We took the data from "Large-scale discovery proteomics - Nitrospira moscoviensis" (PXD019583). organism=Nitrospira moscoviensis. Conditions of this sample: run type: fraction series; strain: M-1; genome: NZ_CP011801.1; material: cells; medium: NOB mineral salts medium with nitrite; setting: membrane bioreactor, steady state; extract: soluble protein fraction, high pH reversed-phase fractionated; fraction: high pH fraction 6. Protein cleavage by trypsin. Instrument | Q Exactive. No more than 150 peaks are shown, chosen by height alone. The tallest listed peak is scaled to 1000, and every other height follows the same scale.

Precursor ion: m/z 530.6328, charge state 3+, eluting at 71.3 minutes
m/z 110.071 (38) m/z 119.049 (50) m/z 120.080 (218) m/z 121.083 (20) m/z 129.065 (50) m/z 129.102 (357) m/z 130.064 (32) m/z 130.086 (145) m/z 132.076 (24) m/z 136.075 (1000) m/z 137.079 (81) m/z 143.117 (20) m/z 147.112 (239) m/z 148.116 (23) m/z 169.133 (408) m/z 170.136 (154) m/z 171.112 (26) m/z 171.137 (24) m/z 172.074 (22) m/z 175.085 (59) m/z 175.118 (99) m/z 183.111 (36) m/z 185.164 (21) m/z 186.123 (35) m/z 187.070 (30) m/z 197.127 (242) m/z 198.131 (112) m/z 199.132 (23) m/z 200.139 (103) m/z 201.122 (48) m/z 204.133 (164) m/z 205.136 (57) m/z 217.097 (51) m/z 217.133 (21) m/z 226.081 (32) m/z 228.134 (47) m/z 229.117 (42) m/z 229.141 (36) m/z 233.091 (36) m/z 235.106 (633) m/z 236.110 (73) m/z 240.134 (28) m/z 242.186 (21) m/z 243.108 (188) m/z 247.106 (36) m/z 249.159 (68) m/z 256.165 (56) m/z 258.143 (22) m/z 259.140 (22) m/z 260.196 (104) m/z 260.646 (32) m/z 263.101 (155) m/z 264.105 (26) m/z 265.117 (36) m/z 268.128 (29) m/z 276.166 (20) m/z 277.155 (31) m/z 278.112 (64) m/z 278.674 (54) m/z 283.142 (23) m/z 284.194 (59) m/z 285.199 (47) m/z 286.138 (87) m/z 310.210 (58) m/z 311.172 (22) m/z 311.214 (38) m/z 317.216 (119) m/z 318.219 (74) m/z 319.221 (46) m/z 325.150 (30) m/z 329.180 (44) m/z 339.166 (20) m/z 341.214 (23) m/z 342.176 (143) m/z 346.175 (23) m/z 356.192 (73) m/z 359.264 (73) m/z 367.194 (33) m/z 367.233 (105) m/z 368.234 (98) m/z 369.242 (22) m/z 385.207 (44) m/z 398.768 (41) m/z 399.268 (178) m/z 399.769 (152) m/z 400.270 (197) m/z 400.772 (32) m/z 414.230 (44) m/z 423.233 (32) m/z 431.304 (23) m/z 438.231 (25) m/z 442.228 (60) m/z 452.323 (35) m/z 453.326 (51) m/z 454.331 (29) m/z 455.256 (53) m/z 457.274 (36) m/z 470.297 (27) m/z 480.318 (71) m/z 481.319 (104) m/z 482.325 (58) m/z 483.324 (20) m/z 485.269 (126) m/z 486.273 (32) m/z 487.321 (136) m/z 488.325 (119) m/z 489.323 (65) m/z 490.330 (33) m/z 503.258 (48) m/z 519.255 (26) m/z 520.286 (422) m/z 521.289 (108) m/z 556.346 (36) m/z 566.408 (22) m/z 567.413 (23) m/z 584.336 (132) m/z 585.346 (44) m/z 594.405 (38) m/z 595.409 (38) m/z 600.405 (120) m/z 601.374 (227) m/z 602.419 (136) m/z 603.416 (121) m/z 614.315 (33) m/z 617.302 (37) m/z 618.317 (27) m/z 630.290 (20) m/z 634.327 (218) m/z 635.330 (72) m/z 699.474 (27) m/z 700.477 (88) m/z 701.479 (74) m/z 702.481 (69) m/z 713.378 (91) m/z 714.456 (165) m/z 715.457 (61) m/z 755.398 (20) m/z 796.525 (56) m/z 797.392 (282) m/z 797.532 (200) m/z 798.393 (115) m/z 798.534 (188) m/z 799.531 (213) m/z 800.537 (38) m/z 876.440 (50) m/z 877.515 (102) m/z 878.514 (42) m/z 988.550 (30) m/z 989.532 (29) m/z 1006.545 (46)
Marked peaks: 147.11 -> y1; 260.20 -> y2; 359.26 -> y3; 487.32 -> y4; 714.46 -> y6; 877.52 -> y7; 1006.55 -> y8; 200.14 -> b2; 329.18 -> b3; 485.27 -> b5; 584.34 -> b6; 713.38 -> b7; 876.44 -> b8; 989.53 -> b9; 129.10 -> y1-H2O; 130.09 -> y1-NH3; 242.19 -> y2-H2O; 470.30 -> y4-NH3; 988.55 -> y8-H2O; 183.11 -> b2-NH3; 311.17 -> b3-H2O; 457.27 -> a5; 556.35 -> a6; 256.17 -> internal GVV; 268.13 -> internal EGV-H2O; 286.14 -> internal EGV; 341.21 -> internal QVL; 342.18 -> internal NQV; 356.19 -> internal LNQ; 385.21 -> internal EGVV; 414.23 -> internal KEGV; 455.26 -> internal LNQV; 519.26 -> internal YLNQ; 136.08 -> Y immonium; 137.08 -> Y immonium isotope; 148.12 -> y1 isotope; 486.27 -> b5 isotope; 715.46 -> y6 isotope; 878.51 -> y7 isotope
Assignment: AKEGVVEYLNQVLK (confidence 0.99)
Modifications: none | Elemental formula: C72H120N18O22 | Calculated mass: 1588.8825 Da | Precursor error: -3.7 ppm | Bond coverage: 11 of 13 | From protein: Bacterioferritin (bfrA, A0A0K2G9N6) | Precursor neutral mass: 1588.877 Da | Order taken from the database: A1-K2, G4-V5
Apparently also in the isolation window: DFYNPFTR (2+, m/z 530.25): 175.12 -> y1; 263.10 -> b2; 276.17 -> y2; 423.23 -> y3; 520.29 -> y4; 634.33 -> y5; 797.39 -> y6